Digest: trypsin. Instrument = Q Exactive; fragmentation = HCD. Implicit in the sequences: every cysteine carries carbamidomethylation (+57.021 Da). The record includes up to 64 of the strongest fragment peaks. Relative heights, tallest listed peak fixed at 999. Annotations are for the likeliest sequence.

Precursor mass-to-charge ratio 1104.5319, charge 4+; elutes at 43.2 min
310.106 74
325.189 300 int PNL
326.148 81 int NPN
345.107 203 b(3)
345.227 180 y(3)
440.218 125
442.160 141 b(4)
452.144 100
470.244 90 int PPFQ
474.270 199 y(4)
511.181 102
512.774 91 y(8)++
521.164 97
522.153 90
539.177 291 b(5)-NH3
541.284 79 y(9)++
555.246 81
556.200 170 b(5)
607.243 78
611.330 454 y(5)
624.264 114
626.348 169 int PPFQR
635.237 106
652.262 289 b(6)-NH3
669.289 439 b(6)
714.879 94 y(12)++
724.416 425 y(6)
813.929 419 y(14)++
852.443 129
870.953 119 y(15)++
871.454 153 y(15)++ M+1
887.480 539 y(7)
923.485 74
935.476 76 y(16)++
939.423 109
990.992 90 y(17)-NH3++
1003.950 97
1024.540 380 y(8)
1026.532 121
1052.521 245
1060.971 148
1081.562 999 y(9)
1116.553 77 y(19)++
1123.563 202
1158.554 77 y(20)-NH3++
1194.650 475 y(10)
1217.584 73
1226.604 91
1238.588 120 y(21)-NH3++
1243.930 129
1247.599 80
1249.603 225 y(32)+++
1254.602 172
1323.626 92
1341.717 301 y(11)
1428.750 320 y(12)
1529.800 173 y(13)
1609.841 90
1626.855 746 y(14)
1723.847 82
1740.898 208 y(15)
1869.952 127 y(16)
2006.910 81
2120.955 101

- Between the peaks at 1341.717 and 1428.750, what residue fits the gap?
  Between the peaks lies a gap of 87.033, matching serine (S), for which the residue mass is 87.032.

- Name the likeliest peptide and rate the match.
  DDNPNLPPFQRPEAEAMCTSFQENPTSFLGHYLHEVAR
Match probability: 99%

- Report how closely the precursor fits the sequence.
  The calculated m/z comes out at 1104.5116, for an error of +18.4 ppm.

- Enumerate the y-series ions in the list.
  y3, y4, y5, y6, y7, y8, y9, y10, y11, y12, y13, y14, y15, y16, y19 and y32.

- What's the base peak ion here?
  That's y(9) at m/z 1081.562, in other words the last 9 residues (GHYLHEVAR), charge 1+.

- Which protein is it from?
  Albumin (Alb, P02770, Rattus norvegicus), residues 131 to 168.